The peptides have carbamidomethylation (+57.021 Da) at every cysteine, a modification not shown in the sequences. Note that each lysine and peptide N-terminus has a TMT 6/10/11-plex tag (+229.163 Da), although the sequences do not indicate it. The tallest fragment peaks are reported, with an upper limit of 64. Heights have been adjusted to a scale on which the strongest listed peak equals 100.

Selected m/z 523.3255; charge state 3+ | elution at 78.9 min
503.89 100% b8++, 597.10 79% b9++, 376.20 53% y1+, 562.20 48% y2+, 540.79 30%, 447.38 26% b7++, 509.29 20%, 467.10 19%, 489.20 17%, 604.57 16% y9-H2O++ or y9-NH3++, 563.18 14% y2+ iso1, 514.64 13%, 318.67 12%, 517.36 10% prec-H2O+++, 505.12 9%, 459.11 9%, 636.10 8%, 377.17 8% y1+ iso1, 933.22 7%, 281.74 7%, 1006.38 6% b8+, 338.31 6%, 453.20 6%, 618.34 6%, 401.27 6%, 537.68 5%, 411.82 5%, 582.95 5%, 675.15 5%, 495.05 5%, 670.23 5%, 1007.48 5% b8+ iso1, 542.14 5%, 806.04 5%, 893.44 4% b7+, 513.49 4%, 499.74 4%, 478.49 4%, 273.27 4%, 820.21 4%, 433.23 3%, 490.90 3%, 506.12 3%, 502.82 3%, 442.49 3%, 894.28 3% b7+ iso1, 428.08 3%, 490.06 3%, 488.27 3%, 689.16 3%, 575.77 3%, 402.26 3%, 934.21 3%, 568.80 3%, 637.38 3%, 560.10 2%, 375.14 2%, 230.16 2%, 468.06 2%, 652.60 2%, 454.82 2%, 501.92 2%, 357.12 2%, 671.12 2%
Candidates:
1) LVEGPPALWK: 0.98
Chemical formula: C70[13C]8H124N14[15N]2O17 | Cleavages seen: 3 of 9 | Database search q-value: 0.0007 | From protein: D-ribitol-5-phosphate cytidylyltransferase (Crppa, Q5RJG7) | Residues: 252-261 | Order taken from the database: L1-A7

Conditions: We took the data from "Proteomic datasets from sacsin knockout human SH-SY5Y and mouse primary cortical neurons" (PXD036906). The sample is from Mus musculus. Enzyme used for proteolysis: trypsin. Method used for fragmentation: CID. Low-resolution MS/MS; allow 0.5 m/z on fragment masses.